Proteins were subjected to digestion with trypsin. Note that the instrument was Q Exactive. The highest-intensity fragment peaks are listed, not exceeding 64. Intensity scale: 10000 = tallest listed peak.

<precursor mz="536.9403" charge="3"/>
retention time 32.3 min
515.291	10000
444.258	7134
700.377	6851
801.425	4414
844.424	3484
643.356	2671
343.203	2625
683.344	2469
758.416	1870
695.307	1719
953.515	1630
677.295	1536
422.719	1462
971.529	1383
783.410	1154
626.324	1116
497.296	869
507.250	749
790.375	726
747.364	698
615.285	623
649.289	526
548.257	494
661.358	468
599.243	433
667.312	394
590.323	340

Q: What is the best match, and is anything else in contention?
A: YLETMGLTGQATAPR - 0.99

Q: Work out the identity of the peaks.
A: 444.258: y4, 515.291: y5 +A, 643.356: y6 +Q, 700.377: y7 +G, 801.425: y8 +T, 971.529: y10 +GL, 507.250: b4, 695.307: b6 +MG, 626.324: y6-17, 683.344: y7-17, 783.410: y8-18, 953.515: y10-18, 677.295: b6-18, 790.375: b7-18, 667.312: a6

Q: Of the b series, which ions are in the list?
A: b4 and b6.

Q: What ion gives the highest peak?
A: Assignment for m/z 515.291: y5, i.e. the last 5 residues (ATAPR), charge 1+.

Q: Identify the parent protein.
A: Uncharacterized aarF domain-containing protein kinase At5g05200, chloroplastic (At5g05200, Q9ASX5), residues 290 to 304; the same sequence is also encoded elsewhere (other genes: 2).